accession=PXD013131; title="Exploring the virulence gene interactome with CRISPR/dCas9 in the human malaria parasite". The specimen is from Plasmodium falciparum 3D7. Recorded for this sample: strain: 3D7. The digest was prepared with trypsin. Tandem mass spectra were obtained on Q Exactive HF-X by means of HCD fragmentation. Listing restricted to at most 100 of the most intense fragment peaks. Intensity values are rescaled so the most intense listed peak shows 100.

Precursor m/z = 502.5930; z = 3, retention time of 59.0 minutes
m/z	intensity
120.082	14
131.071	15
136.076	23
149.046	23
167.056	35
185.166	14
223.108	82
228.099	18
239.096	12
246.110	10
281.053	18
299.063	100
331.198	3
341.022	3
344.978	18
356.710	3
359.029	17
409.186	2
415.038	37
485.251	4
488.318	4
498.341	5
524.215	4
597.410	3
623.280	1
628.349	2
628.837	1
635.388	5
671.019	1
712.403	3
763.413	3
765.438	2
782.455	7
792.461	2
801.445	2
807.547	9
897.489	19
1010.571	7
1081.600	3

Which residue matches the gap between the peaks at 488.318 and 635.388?
The gap comes to 147.070. The residue that fits is phenylalanine (F), residue mass 147.068.

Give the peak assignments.
* 120.082 = F immonium
* 136.076 = Y immonium
* 223.108 = a2
* 228.099 = int SSA-H2O
* 246.110 = int SSA
* 409.186 = int FFN
* 488.318 = y4
* 524.215 = int DFFN
* 628.349 = y11^2
* 635.388 = y5
* 765.438 = y6-NH3
* 782.455 = y6
* 897.489 = y7
* 1010.571 = y8
* 1081.600 = y9

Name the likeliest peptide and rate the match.
SYSSAIDFFNVKK (0.99)

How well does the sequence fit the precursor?
The m/z calculates to 502.5927, so the error is +0.6 ppm.

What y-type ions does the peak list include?
y4, y5, y6, y7, y8, y9 and y11.

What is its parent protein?
Uncharacterized protein (PF3D7_1135400, Q8II11), residues 135 to 147.